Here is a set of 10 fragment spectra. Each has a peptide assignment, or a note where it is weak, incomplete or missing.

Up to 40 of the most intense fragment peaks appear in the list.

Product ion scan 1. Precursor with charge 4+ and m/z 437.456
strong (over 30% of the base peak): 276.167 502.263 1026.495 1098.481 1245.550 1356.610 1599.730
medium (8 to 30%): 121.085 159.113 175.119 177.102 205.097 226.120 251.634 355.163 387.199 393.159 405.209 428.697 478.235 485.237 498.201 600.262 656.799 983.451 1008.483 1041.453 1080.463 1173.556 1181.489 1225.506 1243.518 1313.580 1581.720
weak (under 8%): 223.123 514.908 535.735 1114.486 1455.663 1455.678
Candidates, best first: {"FGSVLENVVFDPETR, carrying a calcium ion in place of two protons (+37.947 Da) at an undetermined site": "90%"}
Marked peaks:
ion	m/z
y1	175.119
a2	177.102
b2	205.097
y4^2	251.634
y2	276.167
y3-H2O	387.199
y3	405.209
y4-NH3	485.237
y4	502.263
y5-NH3	600.262
b9	983.451
y10-H2O	1225.506
y10	1243.518
b11	1245.550
y11	1356.610
y12	1455.678
y14-H2O	1581.720
y14	1599.730

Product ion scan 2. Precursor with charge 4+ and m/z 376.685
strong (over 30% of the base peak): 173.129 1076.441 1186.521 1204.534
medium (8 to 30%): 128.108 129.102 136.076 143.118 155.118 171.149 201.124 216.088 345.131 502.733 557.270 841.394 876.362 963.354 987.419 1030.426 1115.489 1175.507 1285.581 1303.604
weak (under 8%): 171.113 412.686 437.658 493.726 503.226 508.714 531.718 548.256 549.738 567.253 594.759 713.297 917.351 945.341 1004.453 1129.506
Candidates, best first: unknown

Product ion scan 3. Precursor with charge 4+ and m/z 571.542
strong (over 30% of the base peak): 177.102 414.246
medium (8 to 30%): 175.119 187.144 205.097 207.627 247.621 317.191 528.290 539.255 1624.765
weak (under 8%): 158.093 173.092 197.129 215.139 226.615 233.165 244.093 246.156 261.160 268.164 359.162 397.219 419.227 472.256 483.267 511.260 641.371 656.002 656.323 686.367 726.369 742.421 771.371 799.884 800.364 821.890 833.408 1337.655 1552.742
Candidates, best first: {"GFLTAADLDKPGFGLTLNPAAR plus a calcium ion in place of two protons (+37.947 Da), site not determined": "40%", "none of these": "60%"}
Marked peaks:
ion	m/z
y1-NH3	158.093
int TA	173.092
y1	175.119
a2	177.102
int LT-CO	187.144
int LT-H2O	197.129
b2	205.097
y4^2	207.627
int LT	215.139
int FL-CO	233.165
y2	246.156
int FL	261.160
y3	317.191
y4-NH3	397.219
y4	414.246
b4	419.227
b5-H2O	472.256
y5-NH3	511.260
y5	528.290
y6	641.371
y19^3	656.002
y7	742.421
b15^2	771.371
b16^2	821.890
b16-H2O	1624.765

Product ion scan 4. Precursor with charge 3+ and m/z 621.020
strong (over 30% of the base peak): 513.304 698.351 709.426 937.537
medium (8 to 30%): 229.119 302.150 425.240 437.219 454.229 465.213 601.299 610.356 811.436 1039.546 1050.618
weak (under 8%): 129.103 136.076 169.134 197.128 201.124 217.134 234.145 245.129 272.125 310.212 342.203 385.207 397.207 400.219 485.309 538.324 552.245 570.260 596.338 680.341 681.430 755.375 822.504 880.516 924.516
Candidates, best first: {"[Carbamidomethyl]-KDVIPVIDLLPFGYSK": "55%", "KD[Carbamidomethyl]VIPVIDLLPFGYSK": "10%", "K[Carbamidomethyl]DVIPVIDLLPFGYSK": "5%", "none of these": "30%"}
The doubt is over which residue is modified.
Marked peaks under the best match:
ion	m/z
y1-H2O	129.103
Imm-Y	136.076
int PV-CO	169.134
int PV	197.128
int ID-CO	201.124
int PF-CO	217.134
int ID	229.119
y2	234.145
int PF	245.129
int PFG	302.150
int VIP	310.212
int IDL	342.203
y3	397.207
b3	400.219
int DVIP	425.240
y4	454.229
int PFGY	465.213
a4	485.309
b4	513.304
int PVIDL	538.324
int PFGYS	552.245
y5	601.299
b5	610.356
y6-H2O	680.341
a6	681.430
y6	698.351
b6	709.426
y7	811.436
b7	822.504
y8	924.516
b8	937.537
y9	1039.546
b9	1050.618

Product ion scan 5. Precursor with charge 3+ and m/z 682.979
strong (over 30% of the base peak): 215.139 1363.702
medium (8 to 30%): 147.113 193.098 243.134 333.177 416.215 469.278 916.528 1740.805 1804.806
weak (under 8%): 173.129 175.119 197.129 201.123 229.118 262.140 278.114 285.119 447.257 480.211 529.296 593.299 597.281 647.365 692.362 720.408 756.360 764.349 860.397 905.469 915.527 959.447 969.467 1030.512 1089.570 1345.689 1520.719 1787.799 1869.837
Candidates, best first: unidentified

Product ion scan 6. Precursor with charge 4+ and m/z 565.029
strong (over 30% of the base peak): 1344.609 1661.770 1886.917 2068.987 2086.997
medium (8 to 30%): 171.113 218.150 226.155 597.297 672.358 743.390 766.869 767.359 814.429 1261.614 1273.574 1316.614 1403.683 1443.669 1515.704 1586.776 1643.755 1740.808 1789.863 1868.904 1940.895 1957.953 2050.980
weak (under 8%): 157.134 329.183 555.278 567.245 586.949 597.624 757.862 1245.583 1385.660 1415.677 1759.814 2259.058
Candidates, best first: unidentified

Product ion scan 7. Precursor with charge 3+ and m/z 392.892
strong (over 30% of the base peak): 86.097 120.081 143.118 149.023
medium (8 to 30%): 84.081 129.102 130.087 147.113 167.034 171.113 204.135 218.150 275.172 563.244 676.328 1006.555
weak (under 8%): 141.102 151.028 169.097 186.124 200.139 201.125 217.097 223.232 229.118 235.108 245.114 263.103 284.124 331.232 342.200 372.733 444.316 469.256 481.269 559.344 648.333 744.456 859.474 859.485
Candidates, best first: {"GLFDK[Carbamidomethyl]DLIAK": "75%", "none of these": "25%"}
Marked peaks:
ion	m/z
Imm-K-NH3	84.081
Imm-L/I	86.097
Imm-F	120.081
y1-H2O	129.102
y1-NH3	130.087
a2	143.118
y1	147.113
b2	171.113
y2-H2O	200.139
y2-NH3	201.125
y2	218.150
int DL	229.118
int FD-CO	235.108
int FD	263.103
y3	331.232
int DLI	342.200
y6^2	372.733
y4	444.316
y5	559.344
int FDK[Carbamidomethyl]D	563.244
y6	744.456
y7	859.485
y8	1006.555

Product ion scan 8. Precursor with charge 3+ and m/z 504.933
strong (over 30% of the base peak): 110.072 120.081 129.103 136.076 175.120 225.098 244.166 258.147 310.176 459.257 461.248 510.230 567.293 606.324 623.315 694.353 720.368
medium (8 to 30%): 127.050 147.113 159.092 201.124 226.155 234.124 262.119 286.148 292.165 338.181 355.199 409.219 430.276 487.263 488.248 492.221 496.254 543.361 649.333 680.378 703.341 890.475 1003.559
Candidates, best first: {"[Carbamidomethyl]-DLSHLAVNFSQPK": "60%", "DLSH[Carbamidomethyl]LAVNFSQPK": "10%", "none of these": "30%"}
The doubt is over which residue is modified.
Marked peaks under the best match:
ion	m/z
Imm-H	110.072
Imm-F	120.081
y1-H2O	129.103
y1	147.113
int LS	201.124
int SH	225.098
y2-H2O	226.155
int NF-CO	234.124
y2	244.166
a2	258.147
int NF	262.119
int LSH	338.181
y3-NH3	355.199
int SHLA	409.219
y4	459.257
b4-H2O	492.221
b4	510.230
y5	606.324
b5	623.315
b6	694.353
y6-NH3	703.341
y6	720.368
y8	890.475
y9	1003.559

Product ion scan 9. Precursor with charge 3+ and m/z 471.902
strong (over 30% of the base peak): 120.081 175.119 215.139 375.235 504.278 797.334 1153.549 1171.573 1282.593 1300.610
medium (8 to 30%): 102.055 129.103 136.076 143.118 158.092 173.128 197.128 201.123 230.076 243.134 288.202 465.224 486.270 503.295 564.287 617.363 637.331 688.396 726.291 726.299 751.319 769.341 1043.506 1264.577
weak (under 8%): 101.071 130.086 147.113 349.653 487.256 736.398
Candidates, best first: {"LEQFGEALESIR, carrying a sodium ion in place of a proton (+21.982 Da) at an undetermined site": "90%"}
Marked peaks:
ion	m/z
Imm-Q	101.071
Imm-E	102.055
Imm-F	120.081
y1-NH3	158.092
int SI-CO	173.128
y1	175.119
int SI	201.123
a2	215.139
b2	243.134
y2	288.202
y3	375.235
y4-H2O	486.270
y4-NH3	487.256
y4	504.278
y5	617.363
y6	688.396
b6	726.299
b7	797.334
y9	1043.506
y10-H2O	1153.549
y10	1171.573
y11-H2O	1282.593
y11	1300.610

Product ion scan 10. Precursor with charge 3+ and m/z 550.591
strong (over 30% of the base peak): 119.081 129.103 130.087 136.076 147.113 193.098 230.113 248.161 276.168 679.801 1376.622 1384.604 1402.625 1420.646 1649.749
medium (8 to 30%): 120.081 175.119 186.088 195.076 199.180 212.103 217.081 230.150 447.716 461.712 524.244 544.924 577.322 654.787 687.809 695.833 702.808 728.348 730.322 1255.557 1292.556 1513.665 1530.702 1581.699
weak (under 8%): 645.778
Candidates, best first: {"TQIGELLEYSTETK with a calcium ion in place of two protons (+37.947 Da); the site is not settled": "40%", "none of these": "60%"}
Marked peaks:
ion	m/z
y1-H2O	129.103
y1-NH3	130.087
Imm-Y	136.076
y1	147.113
b2-H2O	212.103
b2	230.113
y2-H2O	230.150
y2	248.161
precursor-NH3^3	544.924
y11-NH3^2	645.778
y6	728.348
b11-H2O	1255.557
b12-H2O	1384.604
b12	1402.625
y12	1420.646
y13-H2O	1530.702
precursor	1649.749

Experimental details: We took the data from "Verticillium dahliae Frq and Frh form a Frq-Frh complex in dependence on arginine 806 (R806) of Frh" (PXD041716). Sampled organism(s): Verticillium dahliae JR2. enzyme=trypsin. The spectra were recorded on Q Exactive HF. These are deconvoluted peaks, so an ion of higher charge, the precursor included, can appear at its 1+ m/z.